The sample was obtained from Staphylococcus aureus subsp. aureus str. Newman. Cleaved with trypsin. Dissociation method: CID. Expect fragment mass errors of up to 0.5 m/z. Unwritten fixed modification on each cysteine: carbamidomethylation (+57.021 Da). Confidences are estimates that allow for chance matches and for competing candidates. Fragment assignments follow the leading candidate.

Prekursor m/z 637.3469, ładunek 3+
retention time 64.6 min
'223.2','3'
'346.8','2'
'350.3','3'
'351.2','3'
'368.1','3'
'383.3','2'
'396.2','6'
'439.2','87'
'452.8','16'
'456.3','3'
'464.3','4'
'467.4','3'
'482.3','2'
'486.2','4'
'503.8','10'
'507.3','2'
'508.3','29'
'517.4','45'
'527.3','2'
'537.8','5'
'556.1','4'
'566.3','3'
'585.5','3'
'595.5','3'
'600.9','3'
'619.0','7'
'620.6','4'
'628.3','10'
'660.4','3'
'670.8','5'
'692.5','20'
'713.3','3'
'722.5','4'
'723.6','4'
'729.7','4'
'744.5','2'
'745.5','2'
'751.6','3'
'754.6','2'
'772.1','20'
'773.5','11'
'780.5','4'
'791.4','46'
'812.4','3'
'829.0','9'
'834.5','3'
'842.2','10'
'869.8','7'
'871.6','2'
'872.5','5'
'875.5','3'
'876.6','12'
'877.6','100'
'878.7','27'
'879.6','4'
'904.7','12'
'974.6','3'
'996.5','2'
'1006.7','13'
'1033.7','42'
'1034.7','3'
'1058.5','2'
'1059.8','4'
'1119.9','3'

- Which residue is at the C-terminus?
  K, lysine.

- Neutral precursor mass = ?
  It is 1909.019 Da, since (m/z − 1.00728) × 3 gives that value.

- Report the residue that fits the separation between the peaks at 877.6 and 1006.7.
  They sit 129.1 apart, and that matches glutamate (E) (residue mass 129.0).

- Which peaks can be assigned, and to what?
  223.2 [a2]; 346.8 [b7 2+]; 439.2 [y8 2+]; 452.8 [b9 2+]; 467.4 [y4]; 503.8 [y9 2+]; 508.3 [b10-H2O 2+]; 517.4 [b10 2+]; 595.5 [y5]; 692.5 [b7]; 722.5 [b14 2+]; 723.6 [y6]; 751.6 [y14 2+]; 772.1 [b15 2+]; 773.5 [b8-H2O]; 780.5 [y7]; 791.4 [b8]; 829.0 [b16 2+]; 877.6 [y8]; 904.7 [b9]; 1006.7 [y9]; 1033.7 [b10]; 1034.7 [b10 iso1]; 1119.9 [y10]

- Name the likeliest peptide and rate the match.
  1) HIGTPGEVLEPGQQVNVK(+8) [99%]

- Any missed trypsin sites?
  Count: 0.

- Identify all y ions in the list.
  y4, y5, y6, y7, y8, y9, y10 and y14.